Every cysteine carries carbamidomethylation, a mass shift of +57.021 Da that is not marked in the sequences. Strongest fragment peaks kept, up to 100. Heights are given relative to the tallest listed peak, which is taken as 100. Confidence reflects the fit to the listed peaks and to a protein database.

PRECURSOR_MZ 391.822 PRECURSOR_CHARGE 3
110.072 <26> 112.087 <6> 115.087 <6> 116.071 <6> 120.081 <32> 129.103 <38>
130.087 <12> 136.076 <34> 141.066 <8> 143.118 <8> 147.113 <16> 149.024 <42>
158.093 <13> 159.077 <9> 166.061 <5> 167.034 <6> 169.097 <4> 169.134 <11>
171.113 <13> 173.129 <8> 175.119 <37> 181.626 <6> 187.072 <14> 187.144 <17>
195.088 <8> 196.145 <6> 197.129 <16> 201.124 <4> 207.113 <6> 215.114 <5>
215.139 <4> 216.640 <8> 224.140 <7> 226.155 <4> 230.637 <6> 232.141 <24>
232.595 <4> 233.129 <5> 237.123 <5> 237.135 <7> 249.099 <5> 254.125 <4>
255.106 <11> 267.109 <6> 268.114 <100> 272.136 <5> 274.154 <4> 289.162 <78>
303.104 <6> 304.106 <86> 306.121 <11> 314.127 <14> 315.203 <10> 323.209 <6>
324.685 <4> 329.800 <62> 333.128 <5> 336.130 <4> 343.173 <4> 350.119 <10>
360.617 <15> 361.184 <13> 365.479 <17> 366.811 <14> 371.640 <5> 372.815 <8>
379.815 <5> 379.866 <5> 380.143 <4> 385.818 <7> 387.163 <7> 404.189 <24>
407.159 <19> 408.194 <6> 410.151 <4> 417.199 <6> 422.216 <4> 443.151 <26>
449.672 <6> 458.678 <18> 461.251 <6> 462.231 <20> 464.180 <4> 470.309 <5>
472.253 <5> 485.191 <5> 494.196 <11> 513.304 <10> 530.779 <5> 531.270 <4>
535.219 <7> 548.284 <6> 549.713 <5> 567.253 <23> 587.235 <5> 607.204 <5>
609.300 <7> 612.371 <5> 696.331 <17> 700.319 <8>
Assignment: GEAPVDYDGGR plus a calcium ion in place of two protons (+37.947 Da), site not determined
Certainty: 90%
Measured neutral mass: 1172.444 Da
Fragment ions:
- 112.087: imm(R-NH3)
- 136.076: imm(Y)
- 158.093: y1-NH3
- 159.077: a2
- 175.119: y1
- 187.072: b2
- 215.114: y2-NH3
- 232.141: y2
- 272.136: y3-NH3
- 289.162: y3
- 306.121: y8 3+
- 329.800: y9 3+
- 360.617: y6 2+
- 372.815: y10 3+
- 385.818: precursor-H2O 3+
- 387.163: y4-NH3
- 404.189: y4
- 410.151: y7 2+
- 449.672: y8-H2O 2+
- 458.678: y8 2+
- 485.191: y9-H2O 2+
- 494.196: y9 2+
- 549.713: y10-H2O 2+
- 567.253: y5
- 607.204: b6

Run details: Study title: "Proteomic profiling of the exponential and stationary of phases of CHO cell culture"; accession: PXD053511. Origin (species): Cricetulus griseus. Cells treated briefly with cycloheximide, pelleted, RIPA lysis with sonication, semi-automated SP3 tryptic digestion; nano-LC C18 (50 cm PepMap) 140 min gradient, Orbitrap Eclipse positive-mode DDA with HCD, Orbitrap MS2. Digestion was done with trypsin. The spectra come from Orbitrap Eclipse, and fragmentation was by HCD.